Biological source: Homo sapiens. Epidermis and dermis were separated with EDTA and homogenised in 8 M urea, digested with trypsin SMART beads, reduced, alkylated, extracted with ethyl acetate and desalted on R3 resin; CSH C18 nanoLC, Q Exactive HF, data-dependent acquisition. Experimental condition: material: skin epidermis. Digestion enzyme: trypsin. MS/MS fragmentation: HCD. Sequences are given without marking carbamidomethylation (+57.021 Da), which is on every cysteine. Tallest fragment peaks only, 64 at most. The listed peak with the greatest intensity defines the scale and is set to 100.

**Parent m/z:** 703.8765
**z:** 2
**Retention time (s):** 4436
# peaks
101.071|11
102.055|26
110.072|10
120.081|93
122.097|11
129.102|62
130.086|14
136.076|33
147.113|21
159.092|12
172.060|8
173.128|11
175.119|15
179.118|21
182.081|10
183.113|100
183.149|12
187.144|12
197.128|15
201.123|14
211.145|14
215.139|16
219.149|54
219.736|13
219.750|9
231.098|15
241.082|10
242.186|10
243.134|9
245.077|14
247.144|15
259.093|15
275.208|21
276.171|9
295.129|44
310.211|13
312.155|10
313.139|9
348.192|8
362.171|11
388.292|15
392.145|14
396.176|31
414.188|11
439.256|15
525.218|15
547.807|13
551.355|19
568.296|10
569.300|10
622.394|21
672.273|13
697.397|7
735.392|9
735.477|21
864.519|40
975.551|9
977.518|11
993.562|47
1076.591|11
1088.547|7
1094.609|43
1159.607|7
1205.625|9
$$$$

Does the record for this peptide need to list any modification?
Nope.

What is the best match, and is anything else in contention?
EGLNEELAYLKK
ID confidence: probable, 90%
Alternatives: none close

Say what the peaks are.
m/z 129.10: y1-H2O
m/z 993.56: y8
m/z 864.52: y7
m/z 136.08: immonium Y
m/z 102.06: a1
m/z 622.39: y5
m/z 735.48: y6
m/z 275.21: y2
m/z 147.11: y1
m/z 551.36: y4
m/z 388.29: y3
m/z 130.09: y1-NH3
m/z 975.55: y8-H2O
m/z 348.19: internal LAY